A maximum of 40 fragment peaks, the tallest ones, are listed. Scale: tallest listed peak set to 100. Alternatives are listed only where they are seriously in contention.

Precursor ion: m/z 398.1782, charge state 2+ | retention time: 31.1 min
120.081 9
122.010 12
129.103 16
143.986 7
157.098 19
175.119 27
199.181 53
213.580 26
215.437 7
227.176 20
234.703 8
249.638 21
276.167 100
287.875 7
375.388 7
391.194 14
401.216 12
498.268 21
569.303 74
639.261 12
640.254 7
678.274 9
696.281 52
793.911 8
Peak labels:
y1 +R: 175.119
y2 +T: 276.167
y3 +D: 391.194
y5 +C[+45.9877]V: 639.261
y6 +G: 696.281
b2 +VG: 157.098
y6-H2O: 678.274
a2: 129.103
Best hit: VGC[+45.9877]VDTR
Confidence in the match: 99%
Modified residues: methylthio (MMTS) blocking on C3
Molecular formula: C30H54N10O11S2
Calculated mass: 794.3415 Da
Error: +0.4 ppm
Intensity explained: 45%
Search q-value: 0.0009
Species: Mus musculus

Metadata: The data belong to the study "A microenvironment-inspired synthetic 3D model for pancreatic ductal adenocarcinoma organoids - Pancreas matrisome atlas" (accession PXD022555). The material is from Mus musculus. Sample conditions: strain: C57BL/6; material: pancreas; health: normal; extract: extracellular matrix proteins. The sample was digested using trypsin. Acquisition was done on Q Exactive HF-X.